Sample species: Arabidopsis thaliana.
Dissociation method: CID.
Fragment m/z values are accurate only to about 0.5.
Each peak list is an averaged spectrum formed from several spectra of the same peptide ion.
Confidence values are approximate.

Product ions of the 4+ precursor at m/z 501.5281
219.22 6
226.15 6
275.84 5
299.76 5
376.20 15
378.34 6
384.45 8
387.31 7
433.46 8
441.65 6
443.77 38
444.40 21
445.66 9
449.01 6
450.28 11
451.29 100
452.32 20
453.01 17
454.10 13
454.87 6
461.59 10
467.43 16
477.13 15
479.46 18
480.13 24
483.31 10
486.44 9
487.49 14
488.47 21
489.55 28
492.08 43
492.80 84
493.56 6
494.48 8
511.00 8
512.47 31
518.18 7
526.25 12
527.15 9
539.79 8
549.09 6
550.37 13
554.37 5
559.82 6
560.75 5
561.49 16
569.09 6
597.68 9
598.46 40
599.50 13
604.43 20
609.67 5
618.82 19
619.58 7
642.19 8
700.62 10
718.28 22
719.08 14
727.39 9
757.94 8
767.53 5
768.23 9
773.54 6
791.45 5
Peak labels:
451.29 y1
492.08 b6++
604.43 b3
452.32 y1 13C
618.82 y8++
561.49 y7++
376.20 b1
550.37 y2
700.62 y9++
727.39 b10++
511.00 y6++
757.94 y10++
539.79 b7-H2O++
226.15 y1++
767.53 b4
275.84 y2++
Ranking:
#1 [iTRAQ8plex]-ALDYDTLNENVK[iTRAQ8plex], 50%
#2 [iTRAQ8plex]-ALDYESLNENVK[iTRAQ8plex], 45%
The fragments do not clearly separate these candidates.